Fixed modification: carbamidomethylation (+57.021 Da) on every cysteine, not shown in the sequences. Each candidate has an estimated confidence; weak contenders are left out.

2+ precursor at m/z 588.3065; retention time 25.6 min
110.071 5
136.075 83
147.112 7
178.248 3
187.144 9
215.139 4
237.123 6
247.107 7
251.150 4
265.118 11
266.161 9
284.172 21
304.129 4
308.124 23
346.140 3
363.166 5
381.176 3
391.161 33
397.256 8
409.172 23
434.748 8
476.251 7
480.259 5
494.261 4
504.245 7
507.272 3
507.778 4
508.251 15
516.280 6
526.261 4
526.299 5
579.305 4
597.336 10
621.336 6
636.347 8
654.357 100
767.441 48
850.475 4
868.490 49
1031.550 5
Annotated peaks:
147.11 → y1+ +K
284.17 → y2+ +H
397.26 → y3+ +L
526.30 → y4+ +E
597.34 → y5+ +A
654.36 → y6+ +G
767.44 → y7+ +I
868.49 → y8+ +T
434.75 → y8++
1031.55 → y9+ +Y
516.28 → y9++
308.12 → b3+ +SGY
409.17 → b4+ +T
266.16 → y2-H2O+
636.35 → y6-H2O+
850.48 → y8-H2O+
507.27 → y9-H2O++
391.16 → b4-H2O+
504.25 → b5-H2O+
381.18 → a4+
579.31 → p-H2O++
187.14 → int(TI-CO)
215.14 → int(TI)
237.12 → int(YT-CO)
247.11 → int(YT-H2O)
251.15 → int(LH)
265.12 → int(YT)
110.07 → immonium H
136.08 → immonium Y
507.78 → y9-H2O++ isotope
Assignment: SGYTIGAELHK, 0.99
PTMs: none
Precursor error: +0.2 ppm
Share of listed intensity explained: 90%
Bonds covered: 9 of 10
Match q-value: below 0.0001
Order not fixed by the main ion series: S1-G2

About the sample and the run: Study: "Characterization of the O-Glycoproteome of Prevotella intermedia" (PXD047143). This one is from Prevotella intermedia ATCC 25611 = DSM 20706. The protease used was trypsin. Mass spectrometer used: Orbitrap Fusion Lumos.